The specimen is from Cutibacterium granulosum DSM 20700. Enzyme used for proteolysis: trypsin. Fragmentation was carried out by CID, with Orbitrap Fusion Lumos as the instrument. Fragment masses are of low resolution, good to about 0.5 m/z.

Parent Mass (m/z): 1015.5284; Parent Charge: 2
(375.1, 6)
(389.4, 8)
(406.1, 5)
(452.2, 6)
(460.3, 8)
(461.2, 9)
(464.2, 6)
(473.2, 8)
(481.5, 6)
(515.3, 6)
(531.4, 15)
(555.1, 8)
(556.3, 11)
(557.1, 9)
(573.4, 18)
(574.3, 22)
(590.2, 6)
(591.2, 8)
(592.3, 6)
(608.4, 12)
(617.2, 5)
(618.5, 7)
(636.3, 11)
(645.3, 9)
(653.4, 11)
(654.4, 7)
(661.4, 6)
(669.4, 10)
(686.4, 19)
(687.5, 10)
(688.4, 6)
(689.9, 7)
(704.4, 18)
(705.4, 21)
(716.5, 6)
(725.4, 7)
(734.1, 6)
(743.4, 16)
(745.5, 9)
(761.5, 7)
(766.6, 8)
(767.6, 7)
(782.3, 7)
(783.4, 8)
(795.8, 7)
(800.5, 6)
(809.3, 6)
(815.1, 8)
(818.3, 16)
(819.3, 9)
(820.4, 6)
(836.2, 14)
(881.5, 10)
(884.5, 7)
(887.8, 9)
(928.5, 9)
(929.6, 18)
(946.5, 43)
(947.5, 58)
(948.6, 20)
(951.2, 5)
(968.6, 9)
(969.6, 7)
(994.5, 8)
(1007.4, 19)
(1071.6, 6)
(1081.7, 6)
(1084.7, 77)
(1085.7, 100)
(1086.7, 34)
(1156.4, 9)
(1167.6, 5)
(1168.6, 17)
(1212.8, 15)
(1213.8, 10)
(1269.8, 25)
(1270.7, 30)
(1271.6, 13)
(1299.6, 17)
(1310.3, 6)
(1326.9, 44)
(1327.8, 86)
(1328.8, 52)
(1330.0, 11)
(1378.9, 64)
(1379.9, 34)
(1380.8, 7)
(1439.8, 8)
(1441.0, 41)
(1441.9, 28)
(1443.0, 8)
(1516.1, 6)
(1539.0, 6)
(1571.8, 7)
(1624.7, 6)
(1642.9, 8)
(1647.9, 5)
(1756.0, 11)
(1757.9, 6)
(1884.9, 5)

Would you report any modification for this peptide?
No, there is none to report.

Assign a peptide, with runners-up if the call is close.
TSMTAVIGGQPDEVLAAIEK - 99%

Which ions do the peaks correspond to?
1084.7	y10
1326.9	y13
946.5	b10
1270.7	b13-NH3
1269.8	y12
574.3	b6-NH3
686.4	b7-H2O
573.4	b6-H2O
704.4	b7
743.4	b8-H2O
1212.8	y11
531.4	y5
1271.6	b13-NH3 isotope
687.5	b7-H2O isotope
1213.8	y11 isotope
928.5	b10-H2O
389.4	y3
460.3	y4
1439.8	y14
591.2	b6
761.5	b8
800.5	b9-H2O
1539.0	y15
464.2	a5

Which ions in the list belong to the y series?
y3, y4, y5, y10, y11, y12, y13, y14 and y15.